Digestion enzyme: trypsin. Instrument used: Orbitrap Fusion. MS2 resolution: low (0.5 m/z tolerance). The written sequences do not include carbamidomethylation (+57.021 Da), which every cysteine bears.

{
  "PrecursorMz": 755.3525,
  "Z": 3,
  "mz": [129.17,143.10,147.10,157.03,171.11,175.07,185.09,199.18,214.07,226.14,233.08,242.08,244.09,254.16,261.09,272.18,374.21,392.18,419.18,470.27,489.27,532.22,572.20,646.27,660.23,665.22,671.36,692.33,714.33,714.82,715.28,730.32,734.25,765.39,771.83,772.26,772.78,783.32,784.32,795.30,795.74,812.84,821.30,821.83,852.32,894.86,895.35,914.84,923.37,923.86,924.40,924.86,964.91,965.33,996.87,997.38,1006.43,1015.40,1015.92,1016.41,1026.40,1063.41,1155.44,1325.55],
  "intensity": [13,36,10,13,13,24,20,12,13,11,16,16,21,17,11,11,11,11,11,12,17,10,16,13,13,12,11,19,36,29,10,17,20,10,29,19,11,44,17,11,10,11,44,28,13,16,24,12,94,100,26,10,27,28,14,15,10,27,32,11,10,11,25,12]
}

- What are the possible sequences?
  GITM[Oxidation]GFVDLMREDHVEQDR (confidence 99%)

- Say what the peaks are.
  923.37 (y(15) 2+); 783.32 (y(6)); 821.30 (y(13) 2+); 714.33 (y(11) 2+); 143.10 (a(2)); 771.83 (y(12) 2+); 895.35 (y(14) 2+); 175.07 (y(1)); 244.09 (a(3)); 784.32 (y(6) M+1); 254.16 (b(3)-H2O); 997.38 (y(16) 2+); 171.11 (b(2)); 646.27 (y(5)); 157.03 (y(1)-H2O); 665.22 (y(16) 3+); 419.18 (b(4)); 392.18 (y(6) 2+); 272.18 (b(3)); 532.22 (b(10)-H2O 2+); 765.39 (y(6)-H2O)

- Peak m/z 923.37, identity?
  The ion y(15) 2+ accounts for m/z 923.37: the last 15 residues (GFVDLMREDHVEQDR), charge 2+.